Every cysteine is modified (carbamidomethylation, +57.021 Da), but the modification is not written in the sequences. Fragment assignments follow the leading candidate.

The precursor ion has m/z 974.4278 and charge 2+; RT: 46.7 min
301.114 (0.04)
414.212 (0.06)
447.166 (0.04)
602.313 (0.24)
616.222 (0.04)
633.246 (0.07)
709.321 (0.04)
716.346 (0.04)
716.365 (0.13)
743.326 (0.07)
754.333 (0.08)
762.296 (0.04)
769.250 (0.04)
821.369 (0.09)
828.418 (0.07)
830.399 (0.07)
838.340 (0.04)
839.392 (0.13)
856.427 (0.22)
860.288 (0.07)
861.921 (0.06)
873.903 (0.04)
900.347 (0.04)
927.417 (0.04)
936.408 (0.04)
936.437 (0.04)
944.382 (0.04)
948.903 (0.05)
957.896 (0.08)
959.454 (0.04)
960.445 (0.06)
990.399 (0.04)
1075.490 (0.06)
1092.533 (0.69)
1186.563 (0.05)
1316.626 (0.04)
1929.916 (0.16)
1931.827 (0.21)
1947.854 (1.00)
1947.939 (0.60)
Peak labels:
| m/z | ion |
|---|---|
| 602.313 | y5 |
| 716.365 | y6 +N |
| 830.399 | y7 +N |
| 1186.563 | y10 +DIQ |
| 873.903 | y14^2 |
| 447.166 | b4 |
| 633.246 | b5 +W |
| 762.296 | b6 +E |
| 990.399 | b8 +DI |
| 616.222 | b5-NH3 |
| 860.288 | b7-NH3 |
| 1947.854 | parent |
Match: SNMNWEDIQNNPETQK, 99%
Monoisotopic mass: 1946.8429 Da | Bonds covered: 8 of 15 | Protein's organism: Flavobacterium johnsoniae | Measured neutral mass: 1946.841 Da | Residues whose order the peaks leave open: S1-N2, M3-N4, D7-I8, P12-K16

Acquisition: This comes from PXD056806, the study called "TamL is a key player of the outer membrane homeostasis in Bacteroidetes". Taxon: Flavobacterium johnsoniae. Recorded for this sample: medium: CYE medium. Protein cleavage by trypsin. What were the spectra measured on? timsTOF Pro.